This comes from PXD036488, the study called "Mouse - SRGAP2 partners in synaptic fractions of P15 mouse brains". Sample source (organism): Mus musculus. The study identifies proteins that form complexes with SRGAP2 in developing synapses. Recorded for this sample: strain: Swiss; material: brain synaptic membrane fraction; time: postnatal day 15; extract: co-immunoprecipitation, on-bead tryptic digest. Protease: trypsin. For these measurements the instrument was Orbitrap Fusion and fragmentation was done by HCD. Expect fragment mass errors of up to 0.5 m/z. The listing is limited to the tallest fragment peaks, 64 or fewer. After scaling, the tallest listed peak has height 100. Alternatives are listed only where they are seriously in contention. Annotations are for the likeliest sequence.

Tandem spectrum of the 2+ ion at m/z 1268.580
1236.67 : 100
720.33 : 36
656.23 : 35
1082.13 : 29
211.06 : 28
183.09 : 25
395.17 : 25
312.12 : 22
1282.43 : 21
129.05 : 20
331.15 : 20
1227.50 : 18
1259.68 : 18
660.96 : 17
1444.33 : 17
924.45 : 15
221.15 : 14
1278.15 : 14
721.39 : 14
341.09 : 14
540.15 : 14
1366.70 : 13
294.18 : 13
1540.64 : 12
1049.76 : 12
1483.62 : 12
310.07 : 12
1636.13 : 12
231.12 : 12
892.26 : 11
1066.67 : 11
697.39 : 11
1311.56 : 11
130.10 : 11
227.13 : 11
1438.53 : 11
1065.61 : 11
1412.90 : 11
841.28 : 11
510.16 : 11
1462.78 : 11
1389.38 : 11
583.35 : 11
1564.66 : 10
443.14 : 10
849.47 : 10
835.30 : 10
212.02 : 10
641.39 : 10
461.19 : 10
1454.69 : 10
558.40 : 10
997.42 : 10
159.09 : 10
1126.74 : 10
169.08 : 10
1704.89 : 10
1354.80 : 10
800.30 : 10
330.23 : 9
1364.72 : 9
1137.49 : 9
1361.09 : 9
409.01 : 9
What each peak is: 294.18 y2 +M[Oxidation]K; 395.17 y3 +T; 510.16 y4 +D; 720.33 y6 +PL; 1282.43 y12; 924.45 y17^2; 1082.13 y20^2 +SPM; 461.19 b4; 558.40 b5 +P; 1311.56 b12; 656.23 b12^2; 129.05 y1-18; 443.14 b4-18; 540.15 b5-18; 1236.67 b11-18; 1438.53 b14-17; 231.12 a2; 1259.68 prec-18^2; 721.39 y6 13C
Putative peptide: [Gln->pyro-Glu]-QFDSPMPSPFHGGSFTLPLDTM[Oxidation]K
Reliability: 90%
Lower-ranked matches: none close
Modified residues: cyclisation to pyroglutamate on the N-terminus and oxidation on M22
Calculated mass: 2535.1450 Da
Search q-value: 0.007
Protein match: Microtubule-associated protein 2 (Map2, P20357)
Stretches of unproven order: Q1-D3, P7-H11, G13-L17, P18-L19, M22-K23